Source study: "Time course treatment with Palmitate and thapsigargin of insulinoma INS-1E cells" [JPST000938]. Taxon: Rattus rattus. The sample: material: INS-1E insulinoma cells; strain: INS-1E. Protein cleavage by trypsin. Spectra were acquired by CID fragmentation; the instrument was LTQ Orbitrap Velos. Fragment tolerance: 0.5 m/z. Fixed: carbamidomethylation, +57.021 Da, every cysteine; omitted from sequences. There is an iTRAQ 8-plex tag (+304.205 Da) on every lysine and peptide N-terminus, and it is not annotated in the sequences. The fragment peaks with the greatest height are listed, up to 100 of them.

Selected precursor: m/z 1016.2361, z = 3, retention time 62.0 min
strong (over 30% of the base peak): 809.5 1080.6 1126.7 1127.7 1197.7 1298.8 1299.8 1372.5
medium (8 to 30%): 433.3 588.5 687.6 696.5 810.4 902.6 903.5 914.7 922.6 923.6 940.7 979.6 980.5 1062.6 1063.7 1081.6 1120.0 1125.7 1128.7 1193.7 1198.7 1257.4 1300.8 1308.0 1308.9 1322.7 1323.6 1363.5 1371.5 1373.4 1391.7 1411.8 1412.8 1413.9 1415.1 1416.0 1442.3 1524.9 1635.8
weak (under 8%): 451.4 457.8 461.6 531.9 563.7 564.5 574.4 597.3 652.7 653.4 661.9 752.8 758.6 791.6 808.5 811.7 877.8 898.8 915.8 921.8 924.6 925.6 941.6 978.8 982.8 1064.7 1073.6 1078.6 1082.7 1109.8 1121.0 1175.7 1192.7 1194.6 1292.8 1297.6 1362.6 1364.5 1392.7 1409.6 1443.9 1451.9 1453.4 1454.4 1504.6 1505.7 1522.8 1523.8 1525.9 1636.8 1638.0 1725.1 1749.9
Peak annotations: 758.6 (y4), 914.7 (y5 +R), 457.8 (y5 2+), 1126.7 (y7 +PD), 1197.7 (y8 +A), 1298.8 (y9 +T), 1411.8 (y10 +L), 1524.9 (y11 +L), 1725.1 (y13 +SL), 1120.0 (y18 2+), 1257.4 (y20 2+ +CD), 1308.0 (y21 2+ +T), 433.3 (b1 +Q), 809.5 (b4 +TCD), 922.6 (b5 +L), 979.6 (b6 +G), 1080.6 (b7 +T), 1193.7 (b8 +L), 1322.7 (b9 +E), 1522.8 (b11 +SL), 1635.8 (b12 +L), 925.6 (b14 2+ +LT), 1109.8 (y7-NH3), 1062.6 (b7-H2O), 1175.7 (b8-H2O), 1391.7 (b10-H2O), 810.4 (b4 isotope), 915.8 (y5 isotope), 923.6 (b5 isotope), 980.5 (b6 isotope), 1063.7 (b7-H2O isotope), 1081.6 (b7 isotope), 1127.7 (y7 isotope), 1194.6 (b8 isotope), 1198.7 (y8 isotope), 1299.8 (y9 isotope), 1323.6 (b9 isotope), 1412.8 (y10 isotope), 1523.8 (b11 isotope), 1525.9 (y11 isotope), 1636.8 (b12 isotope)
Top candidate: QTCDLGTLESLLLTAPDRPKPL
Confidence in the match: 99%
PTMs: only the fixed ones
Precursor error: -4.2 ppm
Explained intensity: 60%
Backbone bonds with an ion: 15 of 21
Observed mass: 3045.686 Da
Order not shown by the fragments: C3-D4, S10-L11, P16-D17, P19-L22